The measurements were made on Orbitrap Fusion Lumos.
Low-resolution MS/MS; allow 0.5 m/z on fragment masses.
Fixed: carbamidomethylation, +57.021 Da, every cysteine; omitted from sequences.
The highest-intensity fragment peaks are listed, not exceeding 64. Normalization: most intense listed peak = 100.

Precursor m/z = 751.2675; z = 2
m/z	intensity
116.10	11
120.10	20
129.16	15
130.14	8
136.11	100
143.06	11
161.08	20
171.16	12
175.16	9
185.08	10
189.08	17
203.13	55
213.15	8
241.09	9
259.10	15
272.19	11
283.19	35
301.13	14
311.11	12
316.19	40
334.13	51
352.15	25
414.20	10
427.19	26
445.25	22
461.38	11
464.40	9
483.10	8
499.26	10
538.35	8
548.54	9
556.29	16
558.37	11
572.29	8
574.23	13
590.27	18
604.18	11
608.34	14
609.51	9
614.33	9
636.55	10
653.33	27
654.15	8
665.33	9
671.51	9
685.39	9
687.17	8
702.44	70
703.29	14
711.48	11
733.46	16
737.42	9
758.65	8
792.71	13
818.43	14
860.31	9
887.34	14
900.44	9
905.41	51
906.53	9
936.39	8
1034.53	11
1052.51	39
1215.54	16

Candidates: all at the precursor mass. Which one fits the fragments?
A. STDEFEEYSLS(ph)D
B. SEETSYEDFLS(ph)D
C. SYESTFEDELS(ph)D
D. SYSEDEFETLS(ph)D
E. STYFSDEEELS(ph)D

E: STYFSDEEELS(ph)D.

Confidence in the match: confident
Annotated peaks:
116.10	y(1)-H2O
120.10	imm. F
136.11	imm. Y
161.08	a(2)
171.16	b(2)-H2O
189.08	b(2)
203.13	y(2)-H3PO4
301.13	y(2)
316.19	y(3)-H3PO4
334.13	b(3)-H2O
352.15	b(3)
414.20	y(3)
445.25	y(4)-H3PO4
499.26	b(4)
558.37	a(5)
574.23	y(5)-H3PO4
702.44	prec-H3PO4^2
818.43	y(7)-H3PO4
905.41	y(8)-H3PO4
906.53	y(8)-H3PO4 M+1
1052.51	y(9)-H3PO4
1215.54	y(10)-H3PO4